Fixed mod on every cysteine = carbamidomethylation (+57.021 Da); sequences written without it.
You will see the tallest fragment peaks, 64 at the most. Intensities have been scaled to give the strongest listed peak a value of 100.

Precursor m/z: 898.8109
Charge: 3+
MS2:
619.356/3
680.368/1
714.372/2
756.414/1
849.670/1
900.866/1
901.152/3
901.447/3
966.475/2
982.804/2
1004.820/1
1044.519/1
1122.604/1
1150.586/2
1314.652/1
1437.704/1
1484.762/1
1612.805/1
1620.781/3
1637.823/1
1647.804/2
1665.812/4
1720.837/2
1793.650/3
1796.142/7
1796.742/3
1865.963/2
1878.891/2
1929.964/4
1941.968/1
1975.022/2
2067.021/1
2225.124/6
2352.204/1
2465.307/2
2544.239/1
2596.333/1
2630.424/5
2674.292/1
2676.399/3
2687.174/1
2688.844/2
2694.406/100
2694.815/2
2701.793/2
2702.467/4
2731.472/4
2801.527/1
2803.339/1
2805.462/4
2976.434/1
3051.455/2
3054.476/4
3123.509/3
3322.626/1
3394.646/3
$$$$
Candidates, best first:
1) VEIKPEM(ox)IGHYLGEFSITYKPVK - 55%
Ions assigned: 2694.406 (p); 2225.124 (y19); 1150.586 (b10); 2352.204 (b20); 1612.805 (b14); 1941.968 (b17-H2O); 1122.604 (a10)

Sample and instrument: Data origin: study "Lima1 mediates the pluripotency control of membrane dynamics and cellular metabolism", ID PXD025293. The material is from Mus musculus. Recorded for this sample: treatment: proximity-dependent biotinylation of Lima1 interactors; extract: anti-biotin antibody enrichment of biotinylated peptides. For digestion, trypsin was used. Data acquired on timsTOF Pro. The software merged each recognised isotope cluster into one peak at charge 1.